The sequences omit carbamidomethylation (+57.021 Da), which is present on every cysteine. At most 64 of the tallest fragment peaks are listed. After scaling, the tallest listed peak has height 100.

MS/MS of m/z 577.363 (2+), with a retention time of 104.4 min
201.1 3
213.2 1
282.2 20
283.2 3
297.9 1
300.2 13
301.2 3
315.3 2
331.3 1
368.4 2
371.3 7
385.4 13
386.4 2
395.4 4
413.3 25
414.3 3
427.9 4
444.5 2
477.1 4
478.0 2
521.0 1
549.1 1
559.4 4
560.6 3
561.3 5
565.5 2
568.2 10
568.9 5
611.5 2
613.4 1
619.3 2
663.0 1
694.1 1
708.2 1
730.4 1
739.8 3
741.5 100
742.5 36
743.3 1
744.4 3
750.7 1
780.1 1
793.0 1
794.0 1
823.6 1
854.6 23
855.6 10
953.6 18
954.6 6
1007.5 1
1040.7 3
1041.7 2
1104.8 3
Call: LSVLPLEAAIK
Confidence: very high, 99%
Mods: none
Monoisotopic mass: 1152.7118 Da
Matched intensity: 81%
Bond coverage: 5 of 10
Protein: Transmembrane protein 143 (CGI_10010422, K1PYL5)
Organism: Magallana gigas
Precursor neutral mass: 1152.711 Da
Marked peaks: b(2) (201.1), b(3)-H2O (282.2), b(3) (300.2), y(7)^2+ (371.3), a(4) (385.4), b(4)-H2O (395.4), b(4) (413.3), b(4) iso1 (414.3), y(8)^2+ (427.9), parent-H2O^2+ (568.2), y(7) (741.5), y(7) iso1 (742.5), b(8) (823.6), y(8) (854.6), y(8) iso1 (855.6), y(9) (953.6), y(9) iso1 (954.6), y(10) (1040.7), y(10) iso1 (1041.7)

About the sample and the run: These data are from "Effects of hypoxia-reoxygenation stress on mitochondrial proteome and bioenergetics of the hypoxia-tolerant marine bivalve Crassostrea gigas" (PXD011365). Sample origin: Magallana gigas. Recorded for this sample: material: gill mitochondria; extract: phosphoprotein-enriched mitochondrial proteins. Enzymatic digestion was performed using trypsin. Fragmentation technique: CID. Fragment m/z values are accurate only to about 0.5.